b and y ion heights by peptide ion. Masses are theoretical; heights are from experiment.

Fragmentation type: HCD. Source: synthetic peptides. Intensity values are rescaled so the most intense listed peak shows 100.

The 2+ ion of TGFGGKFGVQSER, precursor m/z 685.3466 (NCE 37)
  (822.4105,100) <y7>
  (675.3420,70) <y6>
  (1064.5483,45) <y10>
  (1007.5269,22) <y9>
  (175.1190,19) <y1>
  (519.2521,17) <y4>
  (532.7778,14) <y10^2+>
  (950.5054,14) <y8>
  (606.3120,12) <y11^2+>
  (634.8228,12) <y12^2+>
  (618.3206,11) <y5>
  (391.1936,10) <y3>
  (159.0764,10) <b2>
  (475.7563,6) <y8^2+>
  (695.3511,6) <b7>
  (304.1616,5) <y2>
  (306.1448,5) <b3>
  (1211.6167,5) <y11>
  (548.2827,4) <b6>
  (504.2671,4) <y9^2+>
  (363.1663,3) <b4>
  (1268.6382,2) <y12>
  (420.1878,2) <b5>
  (851.4410,2) <b9>
  (752.3726,1) <b8>

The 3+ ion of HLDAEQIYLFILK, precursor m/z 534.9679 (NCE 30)
  (796.4968,100) <y6>
  (694.3155,100) <b6>
  (566.2569,57) <b5>
  (633.4334,48) <y5>
  (437.2143,47) <b4>
  (520.3494,37) <y4>
  (909.5808,31) <y7>
  (807.3995,24) <b7>
  (147.1128,20) <y1>
  (260.1969,19) <y2>
  (251.1503,17) <b2>
  (373.2809,14) <y3>

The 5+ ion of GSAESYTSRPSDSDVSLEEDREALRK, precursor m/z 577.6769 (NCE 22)
  (673.3572,100) <y11^2+>
  (573.2991,58) <y9^2+>
  (629.8411,37) <y10^2+>
  (449.2405,26) <y11^3+>
  (764.0472,23) <y20^3+>
  (720.7973,23) <b14^2+>
  (847.4123,18) <y22^3+>
  (145.0608,14) <b2>
  (508.7778,10) <y8^2+>
  (722.8914,9) <y12^2+>
  (482.2633,9) <y12^3+>
  (420.2299,9) <y10^3+>
  (730.3646,9) <y19^3+>
  (345.1405,8) <b4>
  (649.3203,6) <y17^3+>
  (818.4016,5) <y21^3+>
  (939.4166,4) <b9>
  (770.3315,4) <b15^2+>
  (432.1725,4) <b5>
  (470.2120,3) <b9^2+>
  (813.8475,3) <b16^2+>
  (780.4048,3) <y13^2+>
  (444.2565,3) <y7^2+>
  (595.2358,3) <b6>
  (216.0979,3) <b3>
  (701.3539,2) <y18^3+>
  (386.7430,2) <y6^2+>
  (520.6057,2) <y13^3+>
  (663.2839,1) <b13^2+>
  (382.5352,1) <y9^3+>
  (619.7678,1) <b12^2+>
  (244.1712,1) <y4^2+>
  (973.4767,1) <y17^2+>
  (549.6163,1) <y14^3+>
  (861.3878,1) <b24^3+>
  (890.4265,1) <y23^3+>
  (147.1128,1) <y1>

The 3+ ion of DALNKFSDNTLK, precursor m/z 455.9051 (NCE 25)
  (590.3144,100) <y5>
  (590.3220,100) <y10^2+>
  (533.7800,57) <y9^2+>
  (187.0713,25) <b2>
  (824.4149,21) <y7>
  (476.7585,13) <y8^2+>
  (677.3464,12) <y6>
  (147.1128,11) <y1>
  (625.8406,8) <y11^2+>
  (475.2875,6) <y4>
  (300.1554,6) <b3>
  (952.5098,5) <y8>
  (361.2445,2) <y3>

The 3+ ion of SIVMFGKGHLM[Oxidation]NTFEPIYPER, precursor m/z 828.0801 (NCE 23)
  (774.4145,100) <y6>
  (1026.5040,62) <y17^2+>
  (1092.0243,61) <y18^2+>
  (300.1918,56) <b3>
  (201.1234,55) <b2>
  (854.9129,48) <b15^2+>
  (1141.5585,45) <y19^2+>
  (952.9698,42) <y16^2+>
  (903.4393,35) <b16^2+>
  (903.4570,35) <y7>
  (1050.5255,28) <y8>
  (401.2143,23) <y3>
  (716.8574,19) <b13^2+>
  (387.7109,16) <y6^2+>
  (431.2323,14) <b4>
  (860.4116,14) <y14^2+>
  (564.2776,13) <y4>
  (609.3121,13) <b11^2+>
  (1265.6161,11) <y10>
  (790.3916,10) <b14^2+>
  (1151.5731,9) <y9>
  (666.3336,9) <b12^2+>
  (1041.5129,8) <b18^2+>
  (957.4975,7) <b9>
  (578.3007,6) <b5>
  (763.3714,6) <y12^2+>
  (175.1190,6) <y1>
  (535.7944,6) <b10^2+>
  (1070.5815,6) <b10>
  (831.9009,5) <y13^2+>
  (479.2524,4) <b9^2+>
  (924.4591,4) <y15^2+>
  (1412.6515,4) <y11>
  (959.9813,4) <b17^2+>
  (706.8294,4) <y11^2+>
  (677.3617,3) <y5>
  (1708.8186,2) <b15>
  (1525.7356,2) <y12>

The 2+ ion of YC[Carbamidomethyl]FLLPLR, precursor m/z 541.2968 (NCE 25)
  (758.4923,100) <y6>
  (324.1013,56) <b2>
  (611.4239,32) <y5>
  (385.2558,31) <y3>
  (498.3398,27) <y4>
  (471.1697,17) <b3>
  (459.7651,16) <y7^2+>
  (584.2537,9) <b4>
  (918.5229,7) <y7>
  (697.3378,6) <b5>
  (175.1190,2) <y1>
  (379.7498,1) <y6^2+>
  (794.3906,1) <b6>
  (288.2030,1) <y2>
  (907.4746,1) <b7>

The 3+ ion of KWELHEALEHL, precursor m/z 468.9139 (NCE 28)
  (638.8196,100) <y10^2+>
  (347.6872,40) <b5^2+>
  (568.7904,37) <b9^2+>
  (269.1608,36) <y2>
  (711.3672,36) <y6>
  (582.3246,33) <y5>
  (481.2587,32) <y8^2+>
  (424.7167,29) <y7^2+>
  (412.2085,26) <b6^2+>
  (545.7800,23) <y9^2+>
  (398.2034,19) <y3>
  (637.3198,19) <b10^2+>
  (447.7271,19) <b7^2+>
  (557.3082,17) <b4>
  (132.1019,17) <y1>
  (511.2875,13) <y4>
  (504.2691,12) <b8^2+>
  (694.3671,12) <b5>
  (444.2242,8) <b3>
  (848.4261,7) <y7>
  (961.5101,4) <y8>
  (1136.5735,4) <b9>
  (256.1474,2) <y4^2+>
  (315.1815,2) <b2>
  (1007.5309,2) <b8>
  (823.4097,2) <b6>
  (894.4468,1) <b7>
  (356.1872,1) <y6^2+>
  (1090.5527,1) <y9>

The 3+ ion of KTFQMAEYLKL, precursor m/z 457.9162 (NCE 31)
  (260.1969,100) <y2>
  (505.2769,55) <b4>
  (132.1019,38) <y1>
  (636.3174,35) <b5>
  (665.3868,32) <y5>
  (536.3442,29) <y4>
  (373.2809,28) <y3>
  (736.4240,22) <y6>

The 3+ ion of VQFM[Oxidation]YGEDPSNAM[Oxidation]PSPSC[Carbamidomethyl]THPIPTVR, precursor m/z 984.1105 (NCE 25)
  (982.9695,100) <y18^2+>
  (724.8694,65) <y13^2+>
  (228.1343,46) <b2>
  (1133.5150,41) <y21^2+>
  (1215.0466,37) <y22^2+>
  (1362.0985,28) <y24^2+>
  (682.4246,27) <y6>
  (1040.4829,26) <y19^2+>
  (472.2878,24) <y4>
  (632.8270,24) <y11^2+>
  (1448.7314,23) <y13>
  (375.2027,21) <b3>
  (522.2381,21) <b4>
  (986.3924,17) <b8>
  (798.3871,16) <y14^2+>
  (685.3014,13) <b5>
  (1264.6467,12) <y11>
  (1288.5482,12) <b23^2+>
  (1288.5643,12) <y23^2+>
  (833.9056,11) <y15^2+>
  (1105.0043,10) <y20^2+>
  (871.3655,7) <b7>
  (890.9271,7) <y16^2+>
  (175.1190,7) <y1>
  (676.3430,4) <y12^2+>
  (934.4431,4) <y17^2+>
  (819.4835,4) <y7>
  (742.3229,4) <b6>
  (1355.5573,4) <b12>
  (1502.5927,3) <b13>
  (1351.6787,3) <y12>
  (920.5312,2) <y8>
  (1595.7668,2) <y14>
  (410.2454,2) <y7^2+>
  (1284.5201,2) <b11>
  (540.7845,2) <y9^2+>
  (1080.5619,1) <y9>

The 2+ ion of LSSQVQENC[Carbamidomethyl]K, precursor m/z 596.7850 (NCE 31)
  (777.3560,100) <y6>
  (678.2875,79) <y5>
  (992.4466,64) <y8>
  (1079.4786,49) <y9>
  (550.2290,40) <y4>
  (201.1234,40) <b2>
  (421.1864,28) <y3>
  (905.4146,27) <y7>
  (496.7269,21) <y8^2+>
  (307.1435,17) <y2>
  (416.2140,13) <b4>
  (515.2824,13) <b5>
  (147.1128,12) <y1>
  (540.2429,10) <y9^2+>